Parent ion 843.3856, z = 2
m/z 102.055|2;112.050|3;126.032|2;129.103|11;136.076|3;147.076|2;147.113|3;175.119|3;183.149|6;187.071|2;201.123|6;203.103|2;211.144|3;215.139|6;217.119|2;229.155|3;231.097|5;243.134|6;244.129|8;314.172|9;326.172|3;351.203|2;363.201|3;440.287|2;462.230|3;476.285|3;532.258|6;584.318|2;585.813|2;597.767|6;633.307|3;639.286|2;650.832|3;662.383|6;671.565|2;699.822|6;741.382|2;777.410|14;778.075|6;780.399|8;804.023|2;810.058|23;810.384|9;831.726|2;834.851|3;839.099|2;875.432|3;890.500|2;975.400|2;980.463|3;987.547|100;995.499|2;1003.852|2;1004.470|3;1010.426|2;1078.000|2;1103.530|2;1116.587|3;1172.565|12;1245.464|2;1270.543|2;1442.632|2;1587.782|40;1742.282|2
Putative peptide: TWKS[+79.9663]VEELTPMER (highly likely)
Bond coverage: 8 of 12
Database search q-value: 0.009
From protein: Uncharacterized protein (A0A913XP83)
Residues: 1293-1305
Organism: Exaiptasia diaphana
Measured neutral mass: 1684.757 Da
What each peak is:
mz,ion
102.055,immonium E
175.119,y1
532.258,y4
584.318,b5-98
633.307,y5
650.832,y11-98^2
699.822,y11^2
875.432,y7
1004.470,y8
1103.530,y9
1172.565,y10-98
1270.543,y10

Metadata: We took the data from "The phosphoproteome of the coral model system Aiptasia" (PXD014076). Sample species: Exaiptasia diaphana. Sample details: material: whole anemones; extract: TiO2 phosphopeptide enrichment after high pH fractionation. Proteolysis was carried out with trypsin. Charge deconvolution was applied to those fragments whose charge was readable.